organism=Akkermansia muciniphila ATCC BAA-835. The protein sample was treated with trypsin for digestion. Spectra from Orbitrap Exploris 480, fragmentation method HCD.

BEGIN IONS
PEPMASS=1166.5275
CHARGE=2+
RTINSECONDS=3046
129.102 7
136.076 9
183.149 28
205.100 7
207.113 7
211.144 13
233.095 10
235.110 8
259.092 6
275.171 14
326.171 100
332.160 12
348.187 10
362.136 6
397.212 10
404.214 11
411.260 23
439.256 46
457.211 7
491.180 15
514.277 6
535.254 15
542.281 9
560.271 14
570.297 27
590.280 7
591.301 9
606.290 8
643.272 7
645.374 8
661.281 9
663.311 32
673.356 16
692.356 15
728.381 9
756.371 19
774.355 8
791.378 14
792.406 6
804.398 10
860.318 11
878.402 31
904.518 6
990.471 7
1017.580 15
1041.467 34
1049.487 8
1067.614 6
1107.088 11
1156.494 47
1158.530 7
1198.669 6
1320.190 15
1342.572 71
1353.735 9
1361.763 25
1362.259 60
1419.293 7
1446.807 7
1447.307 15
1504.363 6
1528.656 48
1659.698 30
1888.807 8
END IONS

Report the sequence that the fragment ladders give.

The precursor ion at m/z 1166.5275 carries charge 2+, so its neutral mass is 2331.040 Da.

y series, read from the C-terminus, beginning at water plus a proton (19.018):
y? 275.171: +256.153 = possibly K + Q
y? 404.214: +129.043 = E
y? 535.254: +131.040 = M
y? 606.290: +71.036 = A
y? 663.311: +57.021 = G
y? 791.378: +128.067 = Q
y? 878.402: +87.024 = S
y? 1041.467: +163.065 = Y
y? 1156.494: +115.027 = D
y? 1342.572: +186.078 = W
y? 1528.656: +186.084 = W
y? 1659.698: +131.042 = M
MH+ minus the last y ion: 672.35 = unidentified residues

b-ion ladder, read starting at the N-terminus, from a single proton (1.007):
b2 235.110: +234.103 = possibly A + Y, or F + S, or H + P
b3 332.160: +97.050 = P
b5 560.271: +228.111 = possibly D + L/I, or E + V, or M + P
b6 673.356: +113.085 = L/I
b7 804.398: +131.042 = M
b8 990.471: +186.073 = W

Partial sequence: [234.103 Da]P[228.111 Da]LMWWDYSQGAME[256.153 Da]. Read L as L or I.

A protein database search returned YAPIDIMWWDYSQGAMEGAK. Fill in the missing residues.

234.103: YA, 234.100 by calculation
228.111: ID, 228.111 by calculation
256.153: GAK, 256.154 by calculation
The peptide's calculated mass is 2331.034 Da.

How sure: secure, 99%
Interpreted peaks:
275.171	y3 +GAK
404.214	y4 +E
535.254	y5 +M
606.290	y6 +A
663.311	y7 +G
791.378	y8 +Q
878.402	y9 +S
1041.467	y10 +Y
1156.494	y11 +D
1342.572	y12 +W
1528.656	y13 +W
1659.698	y14 +M
235.110	b2 +YA
332.160	b3 +P
560.271	b5 +ID
673.356	b6 +I
804.398	b7 +M
990.471	b8 +W
129.102	y1-H2O
207.113	a2
183.149	internal PI-CO
211.144	internal PI
326.171	internal PID
439.256	internal PIDI
570.297	internal PIDIM
756.371	internal PIDIMW
136.076	imm(Y)